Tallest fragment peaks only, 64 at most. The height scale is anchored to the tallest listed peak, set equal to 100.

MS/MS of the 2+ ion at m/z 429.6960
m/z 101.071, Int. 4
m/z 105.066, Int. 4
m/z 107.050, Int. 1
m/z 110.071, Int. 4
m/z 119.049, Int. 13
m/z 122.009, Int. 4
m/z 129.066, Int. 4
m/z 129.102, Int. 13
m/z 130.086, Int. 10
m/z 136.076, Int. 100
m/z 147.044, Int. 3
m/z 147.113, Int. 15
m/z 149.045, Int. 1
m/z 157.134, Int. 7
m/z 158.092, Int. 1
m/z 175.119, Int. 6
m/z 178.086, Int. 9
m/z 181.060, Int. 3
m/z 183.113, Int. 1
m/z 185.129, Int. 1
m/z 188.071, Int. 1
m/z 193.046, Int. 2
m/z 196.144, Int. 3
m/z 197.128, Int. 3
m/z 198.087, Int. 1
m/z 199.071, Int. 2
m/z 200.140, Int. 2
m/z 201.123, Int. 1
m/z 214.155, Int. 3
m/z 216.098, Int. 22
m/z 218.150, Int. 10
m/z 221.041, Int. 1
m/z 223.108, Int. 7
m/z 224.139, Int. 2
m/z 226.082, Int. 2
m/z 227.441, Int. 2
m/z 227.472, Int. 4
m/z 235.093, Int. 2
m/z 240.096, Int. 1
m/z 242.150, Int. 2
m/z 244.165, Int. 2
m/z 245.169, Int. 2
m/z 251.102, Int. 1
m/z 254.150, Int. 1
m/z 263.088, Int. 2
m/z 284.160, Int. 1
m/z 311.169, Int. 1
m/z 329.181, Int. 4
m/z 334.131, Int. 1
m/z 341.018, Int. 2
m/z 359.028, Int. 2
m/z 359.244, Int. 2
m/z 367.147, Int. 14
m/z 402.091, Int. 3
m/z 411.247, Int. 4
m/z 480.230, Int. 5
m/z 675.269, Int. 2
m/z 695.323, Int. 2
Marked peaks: 147.113 [y1 +K] | 218.150 [y2 +A] | 367.147 [y3 +C[+45.9877]] | 480.230 [y4 +I] | 695.323 [y6 +SQ] | 251.102 [b2 +YS] | 129.102 [y1-H2O] | 130.086 [y1-NH3] | 200.140 [y2-H2O] | 201.123 [y2-NH3] | 223.108 [a2] | 193.046 [internal C[+45.9877]A-CO] | 198.087 [internal SQ-H2O] | 214.155 [internal QI-CO] | 216.098 [internal SQ] | 221.041 [internal C[+45.9877]A] | 235.093 [internal IC[+45.9877]-CO] | 242.150 [internal QI] | 263.088 [internal IC[+45.9877]] | 311.169 [internal SQI-H2O] | 329.181 [internal SQI] | 101.071 [imm Q] | 136.076 [imm Y]
Rank 1: YSQIC[+45.9877]AK
Estimated probability: 0.99
PTMs: methylthio (MMTS) blocking on C5
Elemental formula: C36H59N9O11S2
Error: -0.1 ppm
Share of listed intensity explained: 68%
Cleavages seen: 6 of 6
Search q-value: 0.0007
Observed mass: 857.377 Da

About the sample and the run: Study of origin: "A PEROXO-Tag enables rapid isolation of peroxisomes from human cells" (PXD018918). Biological source: Homo sapiens. The sample: strain: HEK293T; material: whole-cell lysate; extract: none (whole-cell digest); pool: Control-PEROXO and HA-PEROXO cells combined, high pH fractionated. The proteins were cleaved with trypsin. These spectra were measured on Q Exactive HF-X.